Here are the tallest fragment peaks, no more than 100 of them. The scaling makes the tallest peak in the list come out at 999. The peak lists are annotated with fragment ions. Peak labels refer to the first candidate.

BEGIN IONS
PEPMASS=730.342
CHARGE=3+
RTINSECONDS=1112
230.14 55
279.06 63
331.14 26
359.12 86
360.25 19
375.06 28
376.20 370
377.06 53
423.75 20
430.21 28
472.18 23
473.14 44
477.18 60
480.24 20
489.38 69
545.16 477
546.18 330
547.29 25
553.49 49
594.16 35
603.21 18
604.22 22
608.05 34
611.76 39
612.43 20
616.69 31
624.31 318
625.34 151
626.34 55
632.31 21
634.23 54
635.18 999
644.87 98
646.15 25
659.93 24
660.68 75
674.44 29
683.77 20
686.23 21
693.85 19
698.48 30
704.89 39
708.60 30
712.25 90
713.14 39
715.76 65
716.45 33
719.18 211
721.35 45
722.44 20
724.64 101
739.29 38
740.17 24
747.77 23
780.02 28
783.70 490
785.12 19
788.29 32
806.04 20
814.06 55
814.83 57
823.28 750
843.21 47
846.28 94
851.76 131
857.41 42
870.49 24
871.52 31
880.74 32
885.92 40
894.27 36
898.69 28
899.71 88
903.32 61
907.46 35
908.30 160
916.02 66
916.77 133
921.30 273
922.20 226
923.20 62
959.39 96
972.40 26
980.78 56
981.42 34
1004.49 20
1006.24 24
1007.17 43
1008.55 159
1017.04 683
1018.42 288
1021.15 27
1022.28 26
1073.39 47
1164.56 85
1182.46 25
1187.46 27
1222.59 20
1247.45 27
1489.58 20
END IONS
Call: not identified

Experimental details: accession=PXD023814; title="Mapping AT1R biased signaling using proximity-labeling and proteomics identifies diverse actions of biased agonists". The sample was sourced from Homo sapiens. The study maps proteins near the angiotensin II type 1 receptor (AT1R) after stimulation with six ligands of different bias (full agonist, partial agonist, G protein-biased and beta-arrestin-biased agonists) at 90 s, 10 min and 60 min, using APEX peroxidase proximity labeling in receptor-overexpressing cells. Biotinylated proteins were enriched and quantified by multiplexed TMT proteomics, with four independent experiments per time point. Proteolysis was carried out with trypsin. For these spectra the fragmentation method was CID. Fragment tolerance: 0.5 m/z.